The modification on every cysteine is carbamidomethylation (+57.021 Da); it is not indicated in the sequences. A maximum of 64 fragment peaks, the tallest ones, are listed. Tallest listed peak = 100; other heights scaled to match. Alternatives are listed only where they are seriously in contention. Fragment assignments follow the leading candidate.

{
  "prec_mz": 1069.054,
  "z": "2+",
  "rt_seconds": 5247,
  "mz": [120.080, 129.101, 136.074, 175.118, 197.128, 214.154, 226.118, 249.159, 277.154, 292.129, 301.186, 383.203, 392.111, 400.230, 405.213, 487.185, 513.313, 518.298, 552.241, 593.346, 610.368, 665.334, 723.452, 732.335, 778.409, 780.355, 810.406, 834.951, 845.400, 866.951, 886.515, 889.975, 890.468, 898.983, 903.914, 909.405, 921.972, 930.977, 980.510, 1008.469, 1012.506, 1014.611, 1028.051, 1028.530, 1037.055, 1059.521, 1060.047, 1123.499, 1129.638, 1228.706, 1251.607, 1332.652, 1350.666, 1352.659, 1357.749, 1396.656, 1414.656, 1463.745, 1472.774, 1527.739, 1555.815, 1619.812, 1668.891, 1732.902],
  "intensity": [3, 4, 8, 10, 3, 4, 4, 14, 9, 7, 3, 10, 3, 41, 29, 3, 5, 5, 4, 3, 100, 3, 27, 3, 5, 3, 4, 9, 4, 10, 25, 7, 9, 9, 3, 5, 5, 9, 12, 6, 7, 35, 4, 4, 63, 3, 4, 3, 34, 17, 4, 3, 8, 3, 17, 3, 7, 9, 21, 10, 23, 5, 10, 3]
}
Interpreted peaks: y1+ = 175.118, y3+ = 400.230, y4+ = 513.313, y5+ = 610.368, y6+ = 723.452, y7+ = 886.515, y8+ = 1014.611, y9+ = 1129.638, y10+ = 1228.706, y11+ = 1357.749, y12+ = 1472.774, y13+ = 1619.812, y13++ = 810.406, y14+ = 1732.902, y14++ = 866.951, y15++ = 930.977, y16++ = 1012.506, b2+ = 277.154, b3+ = 405.213, b4+ = 518.298, b5+ = 665.334, b6+ = 780.355, b7+ = 909.405, b8+ = 1008.469, b9+ = 1123.499, b11+ = 1414.656, b12+ = 1527.739, y3-NH3+ = 383.203, y5-NH3+ = 593.346, y13-CH4SO+ = 1555.815, y13-CH4SO++ = 778.409, y14-CH4SO+ = 1668.891, y14-CH4SO++ = 834.951, y15-CH4SO++ = 898.983, y15-H2O++ = 921.972, y16-CH4SO++ = 980.510, b7-CH4SO+ = 845.400, b11-CH4SO+ = 1350.666, b11-H2O+ = 1396.656, b12-CH4SO+ = 1463.745, a2+ = 249.159, precursor-CH4SO++ = 1037.055, precursor-H2O++ = 1060.047, internal PQ = 226.118, internal YQ = 292.129, internal M(ox)DE = 392.111, Imm-Y = 136.074
Top candidate: IYQLM(ox)DEVDKYIPIPQR [0.99]
Mods: oxidation on M5
Cleavages seen: 15 of 16
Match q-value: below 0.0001
Measured neutral mass: 2136.093 Da
Residues whose order the peaks leave open: P15-Q16

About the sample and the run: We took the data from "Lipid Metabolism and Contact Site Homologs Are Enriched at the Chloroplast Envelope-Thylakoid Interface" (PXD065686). Species sampled: Lathyrus oleraceus. The sample: material: chloroplast membrane fraction; extract: sucrose gradient membrane fraction, in-gel tryptic digest. The protease used was trypsin. Measured on Orbitrap Eclipse.